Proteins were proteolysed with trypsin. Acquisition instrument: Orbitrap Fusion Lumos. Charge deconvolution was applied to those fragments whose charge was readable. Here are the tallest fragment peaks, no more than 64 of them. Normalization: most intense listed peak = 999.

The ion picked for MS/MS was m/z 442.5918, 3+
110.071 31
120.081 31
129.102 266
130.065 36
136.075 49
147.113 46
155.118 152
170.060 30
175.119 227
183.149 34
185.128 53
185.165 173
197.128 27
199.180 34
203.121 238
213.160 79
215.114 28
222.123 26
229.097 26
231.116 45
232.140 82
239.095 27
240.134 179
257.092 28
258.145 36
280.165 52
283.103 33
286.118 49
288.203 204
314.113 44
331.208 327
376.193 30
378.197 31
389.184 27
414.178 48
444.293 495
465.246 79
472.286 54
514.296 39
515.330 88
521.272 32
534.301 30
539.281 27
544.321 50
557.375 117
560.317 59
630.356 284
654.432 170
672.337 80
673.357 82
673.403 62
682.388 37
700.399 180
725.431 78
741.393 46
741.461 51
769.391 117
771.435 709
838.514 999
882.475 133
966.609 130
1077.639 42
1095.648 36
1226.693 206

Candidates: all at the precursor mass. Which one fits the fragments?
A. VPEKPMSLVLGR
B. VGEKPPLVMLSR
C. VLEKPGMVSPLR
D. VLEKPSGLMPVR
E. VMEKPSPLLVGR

Best fit: E

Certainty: 0.99
Assignments: 175.119 (y1), 185.165 (LV-28 internal), 203.121 (a2), 213.160 (LV internal), 215.114 (y2-17), 231.116 (b2), 232.140 (y2), 240.134 (EK-18 internal), 258.145 (EK internal), 331.208 (y3), 376.193 (b7-18(2+)), 389.184 (MEK internal), 444.293 (y4), 557.375 (y5), 654.432 (y6), 672.337 (b6), 741.393 (a7), 741.461 (y7), 769.391 (b7), 838.514 (y8), 882.475 (b8), 966.609 (y9), 1077.639 (y10-18), 1095.648 (y10), 1226.693 (y11)